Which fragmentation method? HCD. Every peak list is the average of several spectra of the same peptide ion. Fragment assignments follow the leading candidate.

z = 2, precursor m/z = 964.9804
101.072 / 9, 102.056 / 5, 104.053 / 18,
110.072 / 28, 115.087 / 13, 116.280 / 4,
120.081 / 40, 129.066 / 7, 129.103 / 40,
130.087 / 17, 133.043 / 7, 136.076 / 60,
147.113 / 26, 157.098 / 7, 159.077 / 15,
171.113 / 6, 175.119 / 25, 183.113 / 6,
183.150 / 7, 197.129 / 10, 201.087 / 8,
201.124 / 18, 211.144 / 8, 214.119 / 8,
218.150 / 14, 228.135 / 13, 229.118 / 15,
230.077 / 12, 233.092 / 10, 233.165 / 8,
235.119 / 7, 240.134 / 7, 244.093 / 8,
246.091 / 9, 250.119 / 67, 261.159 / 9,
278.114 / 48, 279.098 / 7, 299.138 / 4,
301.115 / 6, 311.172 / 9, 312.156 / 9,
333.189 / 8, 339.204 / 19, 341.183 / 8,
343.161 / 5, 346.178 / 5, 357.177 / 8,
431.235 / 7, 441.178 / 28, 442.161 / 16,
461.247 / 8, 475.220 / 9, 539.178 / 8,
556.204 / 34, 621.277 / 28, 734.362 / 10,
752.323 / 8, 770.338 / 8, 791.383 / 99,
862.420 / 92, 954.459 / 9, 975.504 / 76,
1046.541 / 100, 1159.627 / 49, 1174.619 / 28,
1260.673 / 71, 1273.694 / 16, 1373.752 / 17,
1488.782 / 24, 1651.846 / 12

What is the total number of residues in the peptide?
The peptide has 17 residues.

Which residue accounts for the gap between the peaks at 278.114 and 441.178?
The distance between the peaks is 163.064, which fits the residue mass of tyrosine (Y), 163.063.

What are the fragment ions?
y1 +R at 175.119, y3 +SA at 333.189, y4 +Q at 461.247, y5 +C(cam) at 621.277, y6 +I at 734.362, y7 +G at 791.383, y8 +A at 862.420, y9 +L at 975.504, y10 +A at 1046.541, y11 +L at 1159.627, y12 +T at 1260.673, y13 +I at 1373.752, y14 +D at 1488.782, y15 +Y at 1651.846, b2 +NY at 278.114, b3 +Y at 441.178, b4 +D at 556.204, b6 +IT at 770.338, b8 +LA at 954.459, b4-NH3 at 539.178, b6-H2O at 752.323, a2 at 250.119, AG internal at 129.066, SA internal at 159.077, GI internal at 171.113, DI-CO internal at 201.124, DI internal at 229.118, YD internal at 279.098, YYD internal at 442.161, imm(Q) at 101.072, imm(C(cam)) at 133.043, imm(Y) at 136.076

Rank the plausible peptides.
NYYDITLALAGIC(cam)QSAR (0.99)

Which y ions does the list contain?
y1, y3, y4, y5, y6, y7, y8, y9, y10, y11, y12, y13, y14 and y15.

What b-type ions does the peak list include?
b2, b3, b4, b6 and b8.